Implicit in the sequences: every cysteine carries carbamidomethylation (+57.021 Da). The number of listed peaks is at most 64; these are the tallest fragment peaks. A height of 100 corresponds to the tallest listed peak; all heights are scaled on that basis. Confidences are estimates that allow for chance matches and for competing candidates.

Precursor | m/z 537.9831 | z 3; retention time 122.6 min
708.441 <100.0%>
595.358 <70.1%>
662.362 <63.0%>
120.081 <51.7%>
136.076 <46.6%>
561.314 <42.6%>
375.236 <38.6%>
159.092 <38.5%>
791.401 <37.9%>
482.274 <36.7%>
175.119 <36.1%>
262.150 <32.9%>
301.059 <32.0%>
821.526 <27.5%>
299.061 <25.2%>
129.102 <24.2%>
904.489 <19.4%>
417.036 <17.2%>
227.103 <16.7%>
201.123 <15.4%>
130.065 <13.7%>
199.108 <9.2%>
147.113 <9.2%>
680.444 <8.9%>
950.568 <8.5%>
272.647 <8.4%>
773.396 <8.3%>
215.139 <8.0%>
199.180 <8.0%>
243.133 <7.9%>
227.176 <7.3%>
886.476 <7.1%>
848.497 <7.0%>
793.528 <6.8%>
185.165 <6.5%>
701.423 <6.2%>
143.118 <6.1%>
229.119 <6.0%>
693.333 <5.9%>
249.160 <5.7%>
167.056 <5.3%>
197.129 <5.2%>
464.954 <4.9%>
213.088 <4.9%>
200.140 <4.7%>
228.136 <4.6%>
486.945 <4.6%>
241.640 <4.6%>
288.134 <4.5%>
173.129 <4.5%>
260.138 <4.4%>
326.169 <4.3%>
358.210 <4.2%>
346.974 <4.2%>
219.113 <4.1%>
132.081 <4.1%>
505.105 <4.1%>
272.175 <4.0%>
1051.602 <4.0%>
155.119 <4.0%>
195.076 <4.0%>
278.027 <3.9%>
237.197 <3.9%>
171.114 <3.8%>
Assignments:
y1 +R 175.119
y2 +S 262.150
y3 +I 375.236
y4 +W 561.314
y5 +T 662.362
y6 +E 791.401
y7 +L 904.489
b4 482.274
b4(2+) 241.640
b5 +L 595.358
b6 +L 708.441
b7 +L 821.526
b8 +E 950.568
y3-NH3 358.210
y4-NH3(2+) 272.647
y6-H2O 773.396
y7-H2O 886.476
a6 680.444
a7 793.528
IS-CO internal 173.129
LL-CO internal 199.180
IS internal 201.123
LE-CO internal 215.139
LL internal 227.176
LD internal 229.119
LE internal 243.133
TW-CO internal 260.138
TW internal 288.134
W immonium 159.092
Rank 1: (+26.02)-ARLDLLLETWISR (0.70)
Neutral mass: 1610.927 Da

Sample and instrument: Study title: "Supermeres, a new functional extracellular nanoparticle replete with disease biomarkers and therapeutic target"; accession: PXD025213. Species of origin: Homo sapiens. The protease here was trypsin. Instrument = Q Exactive Plus; fragmentation = HCD.